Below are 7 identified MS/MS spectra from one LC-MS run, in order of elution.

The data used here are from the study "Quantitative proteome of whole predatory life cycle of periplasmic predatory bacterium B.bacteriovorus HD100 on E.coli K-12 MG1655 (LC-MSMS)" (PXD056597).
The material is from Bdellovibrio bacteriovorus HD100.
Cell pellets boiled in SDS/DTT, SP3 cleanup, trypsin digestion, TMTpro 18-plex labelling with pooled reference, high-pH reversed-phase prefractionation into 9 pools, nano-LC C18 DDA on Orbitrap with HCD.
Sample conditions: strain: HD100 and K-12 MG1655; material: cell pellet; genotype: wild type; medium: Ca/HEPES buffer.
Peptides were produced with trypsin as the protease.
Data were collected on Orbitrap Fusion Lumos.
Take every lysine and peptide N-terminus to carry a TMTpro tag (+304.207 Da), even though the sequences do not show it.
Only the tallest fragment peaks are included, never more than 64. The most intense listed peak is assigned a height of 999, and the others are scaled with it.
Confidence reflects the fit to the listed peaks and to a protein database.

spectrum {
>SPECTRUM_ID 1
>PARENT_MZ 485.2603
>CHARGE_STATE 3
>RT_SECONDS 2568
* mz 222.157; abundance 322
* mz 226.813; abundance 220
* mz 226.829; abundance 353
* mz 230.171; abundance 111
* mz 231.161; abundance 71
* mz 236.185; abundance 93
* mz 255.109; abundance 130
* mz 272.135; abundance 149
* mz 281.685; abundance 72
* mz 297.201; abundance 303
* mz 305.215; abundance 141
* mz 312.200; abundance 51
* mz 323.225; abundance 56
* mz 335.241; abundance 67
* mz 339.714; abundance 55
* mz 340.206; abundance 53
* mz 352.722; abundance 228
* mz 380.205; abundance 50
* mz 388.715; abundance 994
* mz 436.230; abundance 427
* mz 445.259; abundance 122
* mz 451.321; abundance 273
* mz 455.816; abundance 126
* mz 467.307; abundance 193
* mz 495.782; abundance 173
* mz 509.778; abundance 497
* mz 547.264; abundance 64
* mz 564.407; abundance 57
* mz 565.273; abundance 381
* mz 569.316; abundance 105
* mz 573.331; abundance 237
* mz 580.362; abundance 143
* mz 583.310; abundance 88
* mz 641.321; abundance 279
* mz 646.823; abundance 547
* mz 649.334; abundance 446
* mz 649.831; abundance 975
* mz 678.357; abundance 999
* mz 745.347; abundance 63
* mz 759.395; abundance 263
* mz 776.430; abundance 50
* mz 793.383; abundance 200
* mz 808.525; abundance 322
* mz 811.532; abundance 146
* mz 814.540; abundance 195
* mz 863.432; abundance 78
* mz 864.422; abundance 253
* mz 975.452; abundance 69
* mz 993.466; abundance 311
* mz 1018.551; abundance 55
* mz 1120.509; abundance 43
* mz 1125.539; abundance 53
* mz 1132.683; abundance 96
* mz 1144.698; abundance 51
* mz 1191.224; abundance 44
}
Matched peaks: b1++ (231.161), y2-NH3+ (272.135), tag ion (305.215), b4-NH3++ (380.205), b4++ (388.715), y3+ (436.230), b5++ (445.259), b6++ (509.778), y4-H2O+ (547.264), y4+ (565.273), b2-NH3+ (573.331), b7++ (583.310), y5+ (678.357), b4-NH3+ (759.395), b4+ (776.430), y6+ (793.383), y7+ (864.422), y8-H2O+ (975.452), y8+ (993.466), b6+ (1018.551)
Best candidate: READIEFNR
Est. probability: 99%

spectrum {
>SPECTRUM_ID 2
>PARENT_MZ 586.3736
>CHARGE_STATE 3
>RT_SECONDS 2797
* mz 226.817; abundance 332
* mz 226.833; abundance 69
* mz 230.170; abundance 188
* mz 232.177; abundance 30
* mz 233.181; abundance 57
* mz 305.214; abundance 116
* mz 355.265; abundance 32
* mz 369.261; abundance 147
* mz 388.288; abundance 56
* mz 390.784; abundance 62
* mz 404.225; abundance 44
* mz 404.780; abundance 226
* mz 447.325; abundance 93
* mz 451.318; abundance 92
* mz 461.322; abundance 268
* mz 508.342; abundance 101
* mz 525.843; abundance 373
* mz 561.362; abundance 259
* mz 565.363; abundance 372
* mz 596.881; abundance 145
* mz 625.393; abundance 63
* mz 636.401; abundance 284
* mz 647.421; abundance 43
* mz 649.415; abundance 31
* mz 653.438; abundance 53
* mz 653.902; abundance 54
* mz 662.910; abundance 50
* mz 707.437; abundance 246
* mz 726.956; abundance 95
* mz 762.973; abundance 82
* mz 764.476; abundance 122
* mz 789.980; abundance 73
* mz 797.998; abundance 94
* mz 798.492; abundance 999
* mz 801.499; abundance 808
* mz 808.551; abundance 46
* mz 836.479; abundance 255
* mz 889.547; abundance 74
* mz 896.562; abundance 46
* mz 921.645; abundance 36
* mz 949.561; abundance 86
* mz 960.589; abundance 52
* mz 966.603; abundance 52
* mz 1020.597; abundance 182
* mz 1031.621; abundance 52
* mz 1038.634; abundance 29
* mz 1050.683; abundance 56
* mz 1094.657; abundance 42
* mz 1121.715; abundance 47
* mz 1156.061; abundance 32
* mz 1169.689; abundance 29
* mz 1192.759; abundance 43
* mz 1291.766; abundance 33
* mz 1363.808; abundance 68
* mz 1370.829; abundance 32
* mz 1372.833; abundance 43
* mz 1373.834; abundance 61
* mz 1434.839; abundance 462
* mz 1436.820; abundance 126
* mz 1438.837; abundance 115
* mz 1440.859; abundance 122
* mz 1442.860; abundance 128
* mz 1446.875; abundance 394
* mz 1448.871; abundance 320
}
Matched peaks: tag ion (305.214), b1++ (369.261), b2++ (404.780), y1+ (451.318), b3++ (461.322), y2+ (508.342), b4++ (525.843), b5++ (561.362), y3+ (565.363), b6++ (596.881), b7++ (625.393), y4+ (636.401), b8++ (653.902), y5+ (707.437), b2+ (808.551), y6+ (836.479), b3+ (921.645), y7+ (949.561), y8+ (1020.597), b4+ (1050.683), b5+ (1121.715), b6+ (1192.759)
Best candidate: KAIEAAGGK
Est. probability: 99%

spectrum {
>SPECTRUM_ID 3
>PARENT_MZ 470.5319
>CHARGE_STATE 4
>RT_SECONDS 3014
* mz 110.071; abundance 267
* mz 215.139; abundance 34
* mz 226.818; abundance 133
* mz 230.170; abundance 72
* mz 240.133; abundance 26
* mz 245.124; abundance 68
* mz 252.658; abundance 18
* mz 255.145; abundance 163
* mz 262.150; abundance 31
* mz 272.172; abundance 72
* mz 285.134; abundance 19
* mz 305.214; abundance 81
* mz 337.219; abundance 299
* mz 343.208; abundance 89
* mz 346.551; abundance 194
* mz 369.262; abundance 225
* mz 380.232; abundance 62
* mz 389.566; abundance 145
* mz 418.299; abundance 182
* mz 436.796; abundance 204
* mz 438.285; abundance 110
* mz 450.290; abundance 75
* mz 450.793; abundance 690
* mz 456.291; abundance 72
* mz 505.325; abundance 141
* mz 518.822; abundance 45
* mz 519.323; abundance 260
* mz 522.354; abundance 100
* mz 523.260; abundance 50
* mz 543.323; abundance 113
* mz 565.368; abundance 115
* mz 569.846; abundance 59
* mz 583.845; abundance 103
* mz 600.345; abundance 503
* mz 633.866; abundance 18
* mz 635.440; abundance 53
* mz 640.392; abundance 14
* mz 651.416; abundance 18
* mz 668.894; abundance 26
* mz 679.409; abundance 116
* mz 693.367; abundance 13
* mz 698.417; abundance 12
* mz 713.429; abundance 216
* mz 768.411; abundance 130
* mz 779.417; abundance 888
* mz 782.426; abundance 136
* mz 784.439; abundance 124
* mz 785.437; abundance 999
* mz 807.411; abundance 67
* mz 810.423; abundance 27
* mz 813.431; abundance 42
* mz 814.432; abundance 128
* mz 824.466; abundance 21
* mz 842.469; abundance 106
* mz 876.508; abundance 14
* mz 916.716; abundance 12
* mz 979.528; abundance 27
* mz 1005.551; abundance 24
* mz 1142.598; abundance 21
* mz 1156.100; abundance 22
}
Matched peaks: immonium H (110.071), y2-NH3+ (255.145), y2+ (272.172), tag ion (305.214), y3+ (343.208), b3+++ (346.551), b1++ (369.262), b4+++ (389.566), y4-H2O+ (438.285), b2++ (450.793), y4+ (456.291), b3++ (519.323), y5+ (543.323), b4++ (583.845), y6+ (600.345), b5++ (640.392), b6++ (668.894), y7+ (713.429), y8-H2O+ (824.466), y8+ (842.469), y9+ (979.528), y10+ (1142.598)
Best candidate: KYHELGSLAPR
Est. probability: 99%

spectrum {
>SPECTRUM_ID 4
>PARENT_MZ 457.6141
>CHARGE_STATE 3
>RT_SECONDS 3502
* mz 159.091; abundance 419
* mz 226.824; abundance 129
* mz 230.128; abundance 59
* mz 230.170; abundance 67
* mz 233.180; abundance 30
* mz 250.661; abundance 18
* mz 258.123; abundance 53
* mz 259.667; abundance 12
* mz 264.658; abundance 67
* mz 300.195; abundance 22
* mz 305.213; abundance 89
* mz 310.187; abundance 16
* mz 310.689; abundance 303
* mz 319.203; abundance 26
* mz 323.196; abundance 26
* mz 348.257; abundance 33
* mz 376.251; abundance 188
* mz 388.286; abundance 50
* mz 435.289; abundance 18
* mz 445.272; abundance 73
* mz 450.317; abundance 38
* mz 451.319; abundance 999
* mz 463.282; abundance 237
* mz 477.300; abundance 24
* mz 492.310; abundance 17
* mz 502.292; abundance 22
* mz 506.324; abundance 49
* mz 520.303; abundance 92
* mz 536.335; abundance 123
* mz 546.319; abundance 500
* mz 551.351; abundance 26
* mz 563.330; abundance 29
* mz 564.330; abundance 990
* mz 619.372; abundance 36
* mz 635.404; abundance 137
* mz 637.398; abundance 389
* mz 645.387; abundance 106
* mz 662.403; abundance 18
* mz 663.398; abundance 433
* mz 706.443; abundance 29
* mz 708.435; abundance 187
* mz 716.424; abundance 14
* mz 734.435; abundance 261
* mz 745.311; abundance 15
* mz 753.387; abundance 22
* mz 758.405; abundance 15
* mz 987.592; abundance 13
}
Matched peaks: immonium W (159.091), internal AW-CO (230.128), internal AW (258.123), tag ion (305.213), y2-NH3++ (310.689), y2++ (319.203), a1+ (348.257), b1+ (376.251), a2+ (435.289), b2-H2O+ (445.272), y1+ (451.319), b2+ (463.282), a3+ (536.335), b3-H2O+ (546.319), b3+ (564.330), a4+ (635.404), y2+ (637.398), b4-H2O+ (645.387), b4+ (663.398), a5+ (706.443), y3+ (708.435), b5-H2O+ (716.424), b5+ (734.435)
Best candidate: ASTVAWK
Est. probability: 99%

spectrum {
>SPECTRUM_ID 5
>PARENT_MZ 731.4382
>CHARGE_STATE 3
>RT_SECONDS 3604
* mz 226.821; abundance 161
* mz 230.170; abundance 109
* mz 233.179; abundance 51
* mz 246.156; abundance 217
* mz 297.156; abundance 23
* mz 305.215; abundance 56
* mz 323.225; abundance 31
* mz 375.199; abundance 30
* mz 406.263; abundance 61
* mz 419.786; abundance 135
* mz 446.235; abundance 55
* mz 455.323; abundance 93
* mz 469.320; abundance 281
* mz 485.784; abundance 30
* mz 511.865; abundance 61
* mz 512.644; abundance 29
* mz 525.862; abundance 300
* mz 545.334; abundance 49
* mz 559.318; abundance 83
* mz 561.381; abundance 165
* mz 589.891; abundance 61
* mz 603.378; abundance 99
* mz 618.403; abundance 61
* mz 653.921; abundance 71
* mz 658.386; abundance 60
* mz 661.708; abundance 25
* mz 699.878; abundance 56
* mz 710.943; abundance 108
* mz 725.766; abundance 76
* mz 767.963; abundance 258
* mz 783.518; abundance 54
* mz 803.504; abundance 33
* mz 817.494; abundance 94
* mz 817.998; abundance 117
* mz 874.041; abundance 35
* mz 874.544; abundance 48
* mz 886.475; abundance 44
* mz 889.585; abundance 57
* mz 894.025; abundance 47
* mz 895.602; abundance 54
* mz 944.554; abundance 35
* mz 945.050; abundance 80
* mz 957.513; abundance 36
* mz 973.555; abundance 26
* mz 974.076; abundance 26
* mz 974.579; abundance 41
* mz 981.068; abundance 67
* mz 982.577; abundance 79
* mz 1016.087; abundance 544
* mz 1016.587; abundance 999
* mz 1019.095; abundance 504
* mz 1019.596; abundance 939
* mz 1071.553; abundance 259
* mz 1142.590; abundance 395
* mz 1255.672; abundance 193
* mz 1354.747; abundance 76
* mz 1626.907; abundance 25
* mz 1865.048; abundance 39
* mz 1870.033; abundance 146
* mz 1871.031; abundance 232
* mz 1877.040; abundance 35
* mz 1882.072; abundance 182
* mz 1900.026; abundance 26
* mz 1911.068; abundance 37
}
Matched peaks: y2+ (246.156), tag ion (305.215), y3+ (375.199), b1+ (406.263), b2++ (419.786), y4+ (446.235), b3++ (469.320), b4++ (525.862), y5+ (559.318), b5++ (561.381), b6++ (589.891), b7++ (618.403), b8++ (653.921), y6+ (658.386), b9++ (710.943), parent-NH3+++ (725.766), b10++ (767.963), b11++ (817.494), b11++ 13C (817.998), b12++ (874.041), b12++ 13C (874.544), y8+ (886.475), y15++ (894.025), y9+ (957.513), b14++ (974.076), b14++ 13C (974.579), y11+ (1071.553), y12+ (1142.590), y13+ (1255.672), y14+ (1354.747)
Best candidate: TKVIAGGANNVLAEAR
Est. probability: 99%

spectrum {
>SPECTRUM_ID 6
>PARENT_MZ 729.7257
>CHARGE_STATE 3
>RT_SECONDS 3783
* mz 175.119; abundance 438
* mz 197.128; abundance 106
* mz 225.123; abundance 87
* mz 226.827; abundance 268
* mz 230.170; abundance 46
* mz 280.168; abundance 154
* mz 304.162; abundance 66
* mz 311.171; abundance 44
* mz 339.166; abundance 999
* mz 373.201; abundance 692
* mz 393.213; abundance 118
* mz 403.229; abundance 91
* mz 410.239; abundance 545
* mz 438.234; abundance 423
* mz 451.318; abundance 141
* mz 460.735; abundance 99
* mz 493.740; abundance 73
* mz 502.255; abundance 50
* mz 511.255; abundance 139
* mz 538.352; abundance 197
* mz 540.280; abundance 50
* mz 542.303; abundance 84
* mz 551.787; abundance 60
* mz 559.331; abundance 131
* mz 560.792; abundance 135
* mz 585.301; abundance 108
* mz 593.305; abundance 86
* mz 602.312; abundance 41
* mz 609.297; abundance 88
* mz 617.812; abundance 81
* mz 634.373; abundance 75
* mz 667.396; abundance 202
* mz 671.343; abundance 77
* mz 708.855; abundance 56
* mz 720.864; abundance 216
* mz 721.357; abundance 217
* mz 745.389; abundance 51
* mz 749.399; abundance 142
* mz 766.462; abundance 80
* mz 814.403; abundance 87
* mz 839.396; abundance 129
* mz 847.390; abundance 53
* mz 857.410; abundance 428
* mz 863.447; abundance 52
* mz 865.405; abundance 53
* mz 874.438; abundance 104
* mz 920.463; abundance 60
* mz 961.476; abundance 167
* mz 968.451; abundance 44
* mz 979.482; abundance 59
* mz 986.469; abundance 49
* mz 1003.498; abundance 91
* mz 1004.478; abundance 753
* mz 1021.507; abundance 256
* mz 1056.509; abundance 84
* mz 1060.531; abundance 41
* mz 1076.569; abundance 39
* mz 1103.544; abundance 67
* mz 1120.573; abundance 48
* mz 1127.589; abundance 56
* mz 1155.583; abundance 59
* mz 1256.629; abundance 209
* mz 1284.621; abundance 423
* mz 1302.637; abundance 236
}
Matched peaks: y1+ (451.318), y2+ (538.352), b3+ (634.373), y3+ (667.396), b4+ (749.399), y4+ (766.462), b5+ (863.447), b6+ (920.463), b7-H2O+ (1003.498), b7-NH3+ (1004.478), b7+ (1021.507), b8-NH3+ (1103.544), b8+ (1120.573)
Best candidate: SELDNGTVTAEVESK
Est. probability: 99%

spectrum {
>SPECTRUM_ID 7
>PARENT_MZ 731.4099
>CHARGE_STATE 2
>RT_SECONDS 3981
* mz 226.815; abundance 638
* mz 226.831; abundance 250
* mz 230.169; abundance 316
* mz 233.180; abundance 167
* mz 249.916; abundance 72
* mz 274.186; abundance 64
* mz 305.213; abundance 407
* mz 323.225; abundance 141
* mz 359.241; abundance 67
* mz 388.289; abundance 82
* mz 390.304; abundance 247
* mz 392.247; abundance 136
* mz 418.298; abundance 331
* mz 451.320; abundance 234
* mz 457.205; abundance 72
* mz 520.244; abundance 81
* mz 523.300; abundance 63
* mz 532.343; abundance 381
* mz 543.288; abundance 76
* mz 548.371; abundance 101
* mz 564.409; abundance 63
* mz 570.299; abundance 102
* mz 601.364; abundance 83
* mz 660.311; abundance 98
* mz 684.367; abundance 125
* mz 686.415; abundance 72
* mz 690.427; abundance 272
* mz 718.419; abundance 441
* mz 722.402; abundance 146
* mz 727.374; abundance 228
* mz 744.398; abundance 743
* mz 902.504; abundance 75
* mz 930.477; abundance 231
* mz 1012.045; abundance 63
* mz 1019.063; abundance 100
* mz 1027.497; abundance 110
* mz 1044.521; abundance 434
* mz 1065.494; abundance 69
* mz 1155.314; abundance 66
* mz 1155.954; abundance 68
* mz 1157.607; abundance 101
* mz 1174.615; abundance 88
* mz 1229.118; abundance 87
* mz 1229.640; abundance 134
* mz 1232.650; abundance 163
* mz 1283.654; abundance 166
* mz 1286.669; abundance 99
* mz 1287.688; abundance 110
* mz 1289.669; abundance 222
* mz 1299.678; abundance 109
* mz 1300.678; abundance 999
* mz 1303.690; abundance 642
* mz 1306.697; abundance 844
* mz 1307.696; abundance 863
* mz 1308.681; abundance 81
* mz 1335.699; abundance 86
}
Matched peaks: tag ion (305.213), y3+ (359.241), a1+ (390.304), b1+ (418.298), internal PGSGSA (457.205), b2+ (532.343), a3+ (690.427), b3+ (718.419), parent-H2O++ (722.402), y8-NH3+ (727.374), y8+ (744.398), y9+ (930.477), y10-NH3+ (1027.497), y10+ (1044.521), b9+ (1174.615), b10+ (1287.688)
Best candidate: INWPGSGSAIR
Est. probability: 98%